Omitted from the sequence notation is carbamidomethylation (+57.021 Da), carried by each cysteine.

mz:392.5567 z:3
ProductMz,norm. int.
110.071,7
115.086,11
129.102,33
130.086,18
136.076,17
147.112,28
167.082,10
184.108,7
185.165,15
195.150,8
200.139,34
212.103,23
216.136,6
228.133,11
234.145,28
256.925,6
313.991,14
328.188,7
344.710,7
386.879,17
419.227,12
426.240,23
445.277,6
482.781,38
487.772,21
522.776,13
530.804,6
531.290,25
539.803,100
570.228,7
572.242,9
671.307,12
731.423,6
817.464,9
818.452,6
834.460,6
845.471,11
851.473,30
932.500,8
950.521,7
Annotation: y1 +K = 147.112; y2 +S = 234.145; y4 +GQ = 419.227; y6++ +RI = 344.710; y7 +Y = 851.473; y7++ = 426.240; y8++ +L = 482.781; y9++ +N = 539.803; b2 +PN = 212.103; y1-H2O = 129.102; y1-NH3 = 130.086; y2-H2O = 216.136; y9-NH3++ = 531.290; a2 = 184.108; parent-NH3+++ = 386.879; internal NL-CO = 200.139; internal NL = 228.133; immonium Y = 136.076
Match: PNLYRIGQSK (99%)
Mass error: +2.1 ppm
Backbone bonds with an ion: 7 of 9
Observed mass: 1174.648 Da
Order not shown by the fragments: R5-I6, G7-Q8

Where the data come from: The specimen is from Homo sapiens. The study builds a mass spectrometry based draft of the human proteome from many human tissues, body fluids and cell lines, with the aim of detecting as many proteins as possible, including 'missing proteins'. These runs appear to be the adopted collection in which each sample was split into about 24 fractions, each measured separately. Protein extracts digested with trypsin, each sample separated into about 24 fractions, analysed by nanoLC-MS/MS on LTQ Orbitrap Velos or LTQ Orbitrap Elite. The peptide ions were fragmented by HCD.